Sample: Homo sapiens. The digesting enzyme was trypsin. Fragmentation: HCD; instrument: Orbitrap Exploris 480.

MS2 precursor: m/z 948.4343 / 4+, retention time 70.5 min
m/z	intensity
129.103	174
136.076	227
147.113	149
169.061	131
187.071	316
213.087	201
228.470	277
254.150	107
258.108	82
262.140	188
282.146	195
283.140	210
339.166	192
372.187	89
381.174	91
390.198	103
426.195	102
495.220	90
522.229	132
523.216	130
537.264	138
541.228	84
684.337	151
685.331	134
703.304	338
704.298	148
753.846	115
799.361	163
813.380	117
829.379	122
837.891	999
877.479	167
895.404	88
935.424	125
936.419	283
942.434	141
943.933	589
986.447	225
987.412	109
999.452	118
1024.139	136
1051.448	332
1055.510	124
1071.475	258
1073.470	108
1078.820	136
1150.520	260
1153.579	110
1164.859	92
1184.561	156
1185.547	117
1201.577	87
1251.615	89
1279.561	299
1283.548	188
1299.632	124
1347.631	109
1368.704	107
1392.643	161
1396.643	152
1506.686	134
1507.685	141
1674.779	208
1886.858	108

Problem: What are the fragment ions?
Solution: 147.113 is y1; 262.140 is y2; 390.198 is y3; 537.264 is y4; 684.337 is y5; 799.361 is y6; 936.419 is y7; 1051.448 is y8; 1150.520 is y9; 1279.561 is y10; 1392.643 is y11; 1506.686 is y12; 753.846 is y12²⁺; 1674.779 is y14; 837.891 is y14²⁺; 895.404 is y15²⁺; 1886.858 is y16; 943.933 is y16²⁺; 986.447 is y26³⁺; 1024.139 is y27³⁺; 187.071 is b2; 129.103 is y1-H2O; 372.187 is y3-H2O; 829.379 is y14-NH3²⁺; 935.424 is y16-NH3²⁺; 999.452 is y17-H2O²⁺; 169.061 is b2-H2O; 282.146 is b3-H2O; 339.166 is b4-H2O; 426.195 is b5-H2O; 541.228 is b6-NH3; 703.304 is b7-H2O; 213.087 is int(PD); 258.108 is int(EQ); 283.140 is int(PAN); 381.174 is int(PDPA); 495.220 is int(PDPAN); 136.076 is imm. Y; 1507.685 is y12 iso1

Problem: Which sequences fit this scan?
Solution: EGLGSNYLGGRSPTEQEEPDPANLEVDHDFFQDK, probability 99%

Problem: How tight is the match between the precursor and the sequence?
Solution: The theoretical m/z is 948.4330, which gives an error of +1.3 ppm.

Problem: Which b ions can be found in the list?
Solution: b2.

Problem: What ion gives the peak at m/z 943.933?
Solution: That peak, m/z 943.933, is y16²⁺: the last 16 residues (PDPANLEVDHDFFQDK), charge 2+.